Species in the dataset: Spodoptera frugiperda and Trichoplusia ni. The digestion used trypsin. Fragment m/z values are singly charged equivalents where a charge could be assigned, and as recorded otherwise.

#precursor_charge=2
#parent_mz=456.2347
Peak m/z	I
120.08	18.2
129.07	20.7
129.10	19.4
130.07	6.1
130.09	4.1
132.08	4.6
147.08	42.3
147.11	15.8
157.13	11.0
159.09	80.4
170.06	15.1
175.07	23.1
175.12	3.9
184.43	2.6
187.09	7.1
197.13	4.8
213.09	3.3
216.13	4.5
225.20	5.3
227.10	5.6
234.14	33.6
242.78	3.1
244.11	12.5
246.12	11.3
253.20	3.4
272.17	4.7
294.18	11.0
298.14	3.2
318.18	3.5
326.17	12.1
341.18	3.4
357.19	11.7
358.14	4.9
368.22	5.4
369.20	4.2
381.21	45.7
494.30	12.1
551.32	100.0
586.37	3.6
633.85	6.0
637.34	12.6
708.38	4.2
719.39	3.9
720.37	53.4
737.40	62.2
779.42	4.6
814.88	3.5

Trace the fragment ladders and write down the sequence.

Precursor record: m/z 456.2347 | charge 2+ | neutral mass 910.455 Da.

y fragments, read from the C-terminus, starting with one water and one proton (19.018):
y1 147.11: +128.09 = K
y2 234.14: +87.03 = S
y3 381.21: +147.07 = F
y4 494.30: +113.09 = L/I
y5 551.32: +57.02 = G
y6 737.40: +186.08 = W
From the end of the y ladder to the whole peptide (MH+): 174.06 = maybe S + S

Partial sequence: [gap 174.06]WGLFSK. I and L are not distinguished.

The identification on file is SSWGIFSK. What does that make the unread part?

The gap of 174.06 is SS, calculated 174.064.
The whole peptide comes to 910.455 Da, against 910.455 measured.

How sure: very high
What each peak is:
147.11: y1
234.14: y2
381.21: y3
494.30: y4
551.32: y5
737.40: y6
369.20: y6++
175.07: b2
129.10: y1-H2O
130.09: y1-NH3
216.13: y2-H2O
719.39: y6-H2O
720.37: y6-NH3
147.08: a2
244.11: WG internal
318.18: GIF internal
357.19: WGI internal
120.08: imm. F
159.09: imm. W